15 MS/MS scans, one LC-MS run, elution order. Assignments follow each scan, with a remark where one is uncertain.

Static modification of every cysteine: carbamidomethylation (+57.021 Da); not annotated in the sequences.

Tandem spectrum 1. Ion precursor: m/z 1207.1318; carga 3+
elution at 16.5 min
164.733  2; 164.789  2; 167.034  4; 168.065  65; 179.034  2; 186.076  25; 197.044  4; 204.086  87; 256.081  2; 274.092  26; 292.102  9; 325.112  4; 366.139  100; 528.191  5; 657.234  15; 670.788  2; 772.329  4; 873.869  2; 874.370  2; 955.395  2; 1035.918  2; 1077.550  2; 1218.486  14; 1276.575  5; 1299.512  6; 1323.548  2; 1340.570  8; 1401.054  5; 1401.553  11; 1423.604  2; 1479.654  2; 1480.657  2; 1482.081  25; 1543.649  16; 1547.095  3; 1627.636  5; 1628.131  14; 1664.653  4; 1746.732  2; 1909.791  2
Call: no confident match

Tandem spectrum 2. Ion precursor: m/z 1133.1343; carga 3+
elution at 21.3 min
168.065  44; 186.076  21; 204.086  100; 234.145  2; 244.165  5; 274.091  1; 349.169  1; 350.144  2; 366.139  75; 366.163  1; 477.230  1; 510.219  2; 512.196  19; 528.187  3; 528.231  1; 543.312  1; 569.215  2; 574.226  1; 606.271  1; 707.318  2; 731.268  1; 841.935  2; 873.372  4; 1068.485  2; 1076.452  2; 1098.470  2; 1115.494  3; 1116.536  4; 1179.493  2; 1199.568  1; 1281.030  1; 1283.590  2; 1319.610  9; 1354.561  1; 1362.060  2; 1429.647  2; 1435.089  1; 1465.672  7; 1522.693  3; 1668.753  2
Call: NECGILADPK, glycosylated (about 2280 Da of glycan, composition uncertain), taking the precursor as the M+1 isotope peak
Estimated probability: 0.90
Also possible: -
Peak assignments: 168.07 (HexNAc-2H2O) | 186.08 (HexNAc-H2O) | 204.09 (HexNAc) | 244.17 (y2+) | 366.14 (HexHexNAc) | 512.20 (HexHexNAcFuc) | 528.19 (Hex2HexNAc) | 543.31 (y5+) | 574.23 (b5+) | 873.37 (b8+) | 1116.54 (Y0+) | 1319.61 (Y1+) | 1465.67 (Y1+Fuc+) | 1522.69 (Y2+) | 1668.75 (Y2+Fuc+)

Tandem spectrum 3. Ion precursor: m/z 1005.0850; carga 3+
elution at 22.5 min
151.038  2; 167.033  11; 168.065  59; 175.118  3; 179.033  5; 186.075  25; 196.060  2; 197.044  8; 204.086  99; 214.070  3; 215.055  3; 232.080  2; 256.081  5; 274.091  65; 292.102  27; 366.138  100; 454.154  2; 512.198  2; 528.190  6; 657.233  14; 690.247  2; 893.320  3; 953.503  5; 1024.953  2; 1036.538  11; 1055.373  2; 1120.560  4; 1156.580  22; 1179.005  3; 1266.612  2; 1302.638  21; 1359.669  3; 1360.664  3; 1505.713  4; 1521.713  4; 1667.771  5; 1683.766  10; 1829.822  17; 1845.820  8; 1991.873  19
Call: unassigned

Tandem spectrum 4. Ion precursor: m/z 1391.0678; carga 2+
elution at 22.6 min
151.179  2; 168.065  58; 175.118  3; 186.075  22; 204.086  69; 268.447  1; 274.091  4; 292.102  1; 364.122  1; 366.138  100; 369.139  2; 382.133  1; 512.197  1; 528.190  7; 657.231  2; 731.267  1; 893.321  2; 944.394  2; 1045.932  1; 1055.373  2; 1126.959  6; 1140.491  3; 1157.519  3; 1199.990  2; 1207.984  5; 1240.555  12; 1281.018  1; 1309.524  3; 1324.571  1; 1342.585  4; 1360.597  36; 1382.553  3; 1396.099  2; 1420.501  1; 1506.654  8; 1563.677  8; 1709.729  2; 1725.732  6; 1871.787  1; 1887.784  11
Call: unidentified

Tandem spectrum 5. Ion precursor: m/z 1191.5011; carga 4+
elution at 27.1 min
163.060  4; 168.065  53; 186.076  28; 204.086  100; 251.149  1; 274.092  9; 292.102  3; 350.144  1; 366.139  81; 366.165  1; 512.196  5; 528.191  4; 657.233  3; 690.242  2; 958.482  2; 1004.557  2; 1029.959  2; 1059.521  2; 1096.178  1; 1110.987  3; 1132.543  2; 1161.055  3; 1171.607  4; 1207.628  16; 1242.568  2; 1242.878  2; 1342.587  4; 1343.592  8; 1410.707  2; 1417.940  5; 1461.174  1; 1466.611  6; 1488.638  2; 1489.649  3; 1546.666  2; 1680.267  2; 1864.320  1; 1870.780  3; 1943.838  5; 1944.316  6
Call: no reliable match

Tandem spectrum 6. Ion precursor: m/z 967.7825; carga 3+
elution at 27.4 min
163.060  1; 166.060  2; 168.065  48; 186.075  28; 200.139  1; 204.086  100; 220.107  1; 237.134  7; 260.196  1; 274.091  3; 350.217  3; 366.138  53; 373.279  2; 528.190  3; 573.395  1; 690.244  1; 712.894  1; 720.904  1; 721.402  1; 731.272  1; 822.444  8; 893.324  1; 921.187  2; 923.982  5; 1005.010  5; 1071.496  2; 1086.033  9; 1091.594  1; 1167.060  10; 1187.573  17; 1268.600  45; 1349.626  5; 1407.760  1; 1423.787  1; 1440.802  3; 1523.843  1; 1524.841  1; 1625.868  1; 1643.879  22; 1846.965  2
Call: VHIN[+1460.5288]TTSDSILLK
Estimated probability: 0.90
Also possible: -
Bonds covered: 5 of 12; Residues the ladder does not order: V1-H2, N4-D8, S9-I10, L12-K13
Peak assignments: 168.07 (HexNAc-2H2O) | 186.08 (HexNAc-H2O) | 204.09 (HexNAc) | 237.13 (b2+) | 260.20 (y2+) | 350.22 (b3+) | 366.14 (HexHexNAc) | 373.28 (y3+) | 528.19 (Hex2HexNAc) | 573.40 (y5+) | 720.90 (Y0++) | 721.40 (Y0++ isotope) | 822.44 (Y1++) | 923.98 (Y2++) | 1005.01 (Y3++) | 1086.03 (Y4++) | 1091.59 (y10+) | 1167.06 (Y5++) | 1440.80 (Y0+) | 1643.88 (Y1+) | 1846.97 (Y2+)

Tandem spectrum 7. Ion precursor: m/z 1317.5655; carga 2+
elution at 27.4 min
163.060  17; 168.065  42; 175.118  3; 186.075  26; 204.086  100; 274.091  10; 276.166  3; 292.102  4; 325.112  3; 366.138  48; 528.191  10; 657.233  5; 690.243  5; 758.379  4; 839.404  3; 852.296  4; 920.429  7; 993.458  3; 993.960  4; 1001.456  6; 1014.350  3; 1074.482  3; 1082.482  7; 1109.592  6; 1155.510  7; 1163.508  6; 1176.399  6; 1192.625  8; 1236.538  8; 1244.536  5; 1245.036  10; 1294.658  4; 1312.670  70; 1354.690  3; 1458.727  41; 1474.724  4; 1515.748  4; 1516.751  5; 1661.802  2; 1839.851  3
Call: GSLSYLNVTR plus an N-glycan near 1525 Da; its composition is open
Estimated probability: 0.90
Also possible: -
Peak assignments: 168.07 (HexNAc-2H2O) | 175.12 (y1+) | 186.08 (HexNAc-H2O) | 204.09 (HexNAc) | 276.17 (y2+) | 366.14 (HexHexNAc) | 528.19 (Hex2HexNAc) | 758.38 (Y2++) | 839.40 (Y3++) | 920.43 (Y4++) | 1001.46 (Y5++) | 1109.59 (Y0+) | 1312.67 (Y1+) | 1458.73 (Y1+Fuc+) | 1515.75 (Y2+) | 1516.75 (Y2+ isotope) | 1661.80 (Y2+Fuc+) | 1839.85 (Y4+)

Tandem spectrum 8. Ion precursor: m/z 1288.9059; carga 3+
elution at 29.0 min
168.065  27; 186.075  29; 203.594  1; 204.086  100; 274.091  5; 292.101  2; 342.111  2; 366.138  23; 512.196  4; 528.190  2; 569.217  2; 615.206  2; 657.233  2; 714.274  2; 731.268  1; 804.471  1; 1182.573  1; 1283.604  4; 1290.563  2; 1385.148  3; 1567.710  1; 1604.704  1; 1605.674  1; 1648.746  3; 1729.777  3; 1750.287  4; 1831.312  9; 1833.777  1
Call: none found

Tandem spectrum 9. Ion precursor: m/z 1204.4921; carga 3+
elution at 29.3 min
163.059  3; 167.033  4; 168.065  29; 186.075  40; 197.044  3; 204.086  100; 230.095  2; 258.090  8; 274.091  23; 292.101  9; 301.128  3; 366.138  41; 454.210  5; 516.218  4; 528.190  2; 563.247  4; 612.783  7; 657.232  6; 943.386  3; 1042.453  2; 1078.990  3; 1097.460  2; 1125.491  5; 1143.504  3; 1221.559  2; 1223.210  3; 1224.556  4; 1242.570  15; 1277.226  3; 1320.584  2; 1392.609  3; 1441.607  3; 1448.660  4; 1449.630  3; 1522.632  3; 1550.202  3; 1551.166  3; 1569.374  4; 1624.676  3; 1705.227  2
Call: no reliable match

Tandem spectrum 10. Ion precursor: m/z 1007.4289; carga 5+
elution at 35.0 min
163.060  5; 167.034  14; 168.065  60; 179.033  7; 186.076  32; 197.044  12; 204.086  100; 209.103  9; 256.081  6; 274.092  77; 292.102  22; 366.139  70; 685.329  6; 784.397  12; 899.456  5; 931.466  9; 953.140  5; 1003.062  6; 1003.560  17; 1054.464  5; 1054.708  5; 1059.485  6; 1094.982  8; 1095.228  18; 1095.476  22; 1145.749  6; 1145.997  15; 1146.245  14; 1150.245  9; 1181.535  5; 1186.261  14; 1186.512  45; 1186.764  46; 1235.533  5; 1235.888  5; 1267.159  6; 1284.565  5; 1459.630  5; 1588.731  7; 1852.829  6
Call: no confident match

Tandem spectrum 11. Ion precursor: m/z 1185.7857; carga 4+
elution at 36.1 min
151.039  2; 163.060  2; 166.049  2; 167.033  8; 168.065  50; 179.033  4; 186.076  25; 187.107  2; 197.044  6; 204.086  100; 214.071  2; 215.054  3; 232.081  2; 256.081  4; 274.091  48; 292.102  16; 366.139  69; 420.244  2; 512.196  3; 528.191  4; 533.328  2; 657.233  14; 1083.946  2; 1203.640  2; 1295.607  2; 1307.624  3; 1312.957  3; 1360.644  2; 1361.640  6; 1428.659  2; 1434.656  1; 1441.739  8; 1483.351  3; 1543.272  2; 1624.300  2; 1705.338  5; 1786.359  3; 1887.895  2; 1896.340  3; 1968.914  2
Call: unknown

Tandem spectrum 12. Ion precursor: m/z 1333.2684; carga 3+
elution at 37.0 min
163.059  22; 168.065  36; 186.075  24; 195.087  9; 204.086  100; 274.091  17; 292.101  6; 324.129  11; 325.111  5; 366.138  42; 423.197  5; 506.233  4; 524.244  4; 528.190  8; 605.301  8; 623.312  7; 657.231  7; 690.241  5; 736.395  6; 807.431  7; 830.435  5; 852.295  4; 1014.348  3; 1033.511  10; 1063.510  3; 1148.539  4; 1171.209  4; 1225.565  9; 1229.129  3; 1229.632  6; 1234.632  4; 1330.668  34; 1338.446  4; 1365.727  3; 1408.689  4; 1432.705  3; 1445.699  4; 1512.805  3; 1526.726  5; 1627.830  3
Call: GHEVTVLASSASILFDPNNSSALK plus an N-glycan near 1541 Da; its composition is open
Estimated probability: 0.90
Also possible: -
Peak assignments: 168.07 (HexNAc-2H2O) | 186.08 (HexNAc-H2O) | 195.09 (b2+) | 204.09 (HexNAc) | 324.13 (b3+) | 366.14 (HexHexNAc) | 423.20 (b4+) | 506.23 (b5-H2O+) | 524.24 (b5+) | 528.19 (Hex2HexNAc) | 605.30 (b6-H2O+) | 623.31 (b6+) | 736.40 (b7+) | 807.43 (b8+) | 830.44 (y8+) | 1229.13 (Y0++) | 1229.63 (Y0++ isotope) | 1234.63 (b13-H2O+) | 1330.67 (Y1++) | 1365.73 (b14+) | 1512.81 (b15+) | 1627.83 (b16+)

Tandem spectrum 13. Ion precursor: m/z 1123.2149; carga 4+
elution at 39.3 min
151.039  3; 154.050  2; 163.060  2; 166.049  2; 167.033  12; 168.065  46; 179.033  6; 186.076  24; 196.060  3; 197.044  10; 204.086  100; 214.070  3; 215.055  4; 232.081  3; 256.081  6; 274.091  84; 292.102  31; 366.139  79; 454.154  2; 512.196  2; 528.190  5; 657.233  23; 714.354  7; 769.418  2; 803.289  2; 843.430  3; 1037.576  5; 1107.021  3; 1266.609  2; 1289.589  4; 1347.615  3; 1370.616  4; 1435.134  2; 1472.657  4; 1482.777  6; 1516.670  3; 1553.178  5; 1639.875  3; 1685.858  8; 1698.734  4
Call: unidentified

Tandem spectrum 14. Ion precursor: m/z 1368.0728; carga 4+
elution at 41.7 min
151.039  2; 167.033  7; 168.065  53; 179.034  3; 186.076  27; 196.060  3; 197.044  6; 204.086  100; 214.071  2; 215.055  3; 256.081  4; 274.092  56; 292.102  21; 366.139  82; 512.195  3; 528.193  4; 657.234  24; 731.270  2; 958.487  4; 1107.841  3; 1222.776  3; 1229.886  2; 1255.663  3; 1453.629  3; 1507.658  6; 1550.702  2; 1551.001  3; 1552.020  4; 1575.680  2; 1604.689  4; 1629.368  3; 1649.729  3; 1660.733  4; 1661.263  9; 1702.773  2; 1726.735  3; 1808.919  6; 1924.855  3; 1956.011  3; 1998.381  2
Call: unidentified

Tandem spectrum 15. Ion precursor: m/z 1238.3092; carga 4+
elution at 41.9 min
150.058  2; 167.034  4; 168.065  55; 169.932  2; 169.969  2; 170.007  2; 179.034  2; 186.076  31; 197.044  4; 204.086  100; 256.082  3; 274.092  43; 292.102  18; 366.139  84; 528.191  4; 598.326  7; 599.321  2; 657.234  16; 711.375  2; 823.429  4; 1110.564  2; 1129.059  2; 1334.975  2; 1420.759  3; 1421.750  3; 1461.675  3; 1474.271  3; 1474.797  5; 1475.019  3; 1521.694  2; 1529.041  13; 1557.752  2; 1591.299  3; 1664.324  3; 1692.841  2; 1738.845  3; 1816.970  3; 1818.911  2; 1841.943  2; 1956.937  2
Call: no peptide assigned

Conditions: For digestion, trypsin was used. Fragmentation by HCD.